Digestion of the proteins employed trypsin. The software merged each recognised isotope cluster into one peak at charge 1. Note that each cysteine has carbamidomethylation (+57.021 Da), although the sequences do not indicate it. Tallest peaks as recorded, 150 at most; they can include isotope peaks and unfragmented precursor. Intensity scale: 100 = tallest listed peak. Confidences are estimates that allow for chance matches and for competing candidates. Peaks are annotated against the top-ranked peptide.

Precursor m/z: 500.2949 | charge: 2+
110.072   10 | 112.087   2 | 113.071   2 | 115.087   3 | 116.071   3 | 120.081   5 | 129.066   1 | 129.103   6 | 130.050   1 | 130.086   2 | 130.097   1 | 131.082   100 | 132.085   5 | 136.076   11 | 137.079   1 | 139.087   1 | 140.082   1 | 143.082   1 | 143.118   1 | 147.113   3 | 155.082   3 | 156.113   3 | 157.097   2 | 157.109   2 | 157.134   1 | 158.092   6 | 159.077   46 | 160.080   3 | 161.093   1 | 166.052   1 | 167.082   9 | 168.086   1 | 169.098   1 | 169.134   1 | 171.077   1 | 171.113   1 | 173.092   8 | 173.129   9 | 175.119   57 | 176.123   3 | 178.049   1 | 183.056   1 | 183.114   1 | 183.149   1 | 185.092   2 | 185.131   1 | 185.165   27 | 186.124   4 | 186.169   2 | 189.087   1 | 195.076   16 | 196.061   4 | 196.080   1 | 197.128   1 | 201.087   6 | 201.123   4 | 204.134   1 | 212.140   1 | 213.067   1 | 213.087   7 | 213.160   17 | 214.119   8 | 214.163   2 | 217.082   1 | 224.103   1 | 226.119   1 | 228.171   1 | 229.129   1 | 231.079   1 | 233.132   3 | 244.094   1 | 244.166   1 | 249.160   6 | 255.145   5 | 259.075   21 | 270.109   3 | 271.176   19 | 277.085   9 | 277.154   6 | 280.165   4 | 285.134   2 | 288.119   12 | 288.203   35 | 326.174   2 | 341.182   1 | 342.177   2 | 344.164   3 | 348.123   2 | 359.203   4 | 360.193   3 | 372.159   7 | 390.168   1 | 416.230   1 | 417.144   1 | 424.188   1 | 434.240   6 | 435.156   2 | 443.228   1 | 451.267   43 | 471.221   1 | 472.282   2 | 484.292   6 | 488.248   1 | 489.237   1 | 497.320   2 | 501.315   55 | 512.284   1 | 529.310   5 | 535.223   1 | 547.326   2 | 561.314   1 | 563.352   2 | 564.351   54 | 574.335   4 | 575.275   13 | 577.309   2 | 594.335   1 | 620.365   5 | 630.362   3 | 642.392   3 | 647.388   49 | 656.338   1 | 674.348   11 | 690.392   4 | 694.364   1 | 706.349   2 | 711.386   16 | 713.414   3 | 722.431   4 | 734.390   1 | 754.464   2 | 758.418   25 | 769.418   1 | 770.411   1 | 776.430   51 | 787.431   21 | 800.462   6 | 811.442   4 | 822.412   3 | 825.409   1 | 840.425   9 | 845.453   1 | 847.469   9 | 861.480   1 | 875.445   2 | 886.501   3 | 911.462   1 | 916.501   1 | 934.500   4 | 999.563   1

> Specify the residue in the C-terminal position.
The residue is arginine (R).

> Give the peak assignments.
y1+ +R at 175.119, y3+ +SP at 359.203, y4+ +E at 488.248, y5+ +S at 575.275, y6+ +V at 674.348, y7+ +L at 787.431, y8+ +V at 886.501, b2+ +IV at 213.160, y1-H2O+ at 157.109, y1-NH3+ at 158.092, y2-NH3+ at 255.145, y3-NH3+ at 342.177, y4-NH3+ at 471.221, y6-H2O+ at 656.338, y7-H2O+ at 769.418, y7-NH3+ at 770.411, a2+ at 185.165, Imm-R-NH3 at 112.087, y1+ isotope at 176.123, a2+ isotope at 186.169, b2+ isotope at 214.163

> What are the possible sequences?
#1 IVLVSESPR (99%)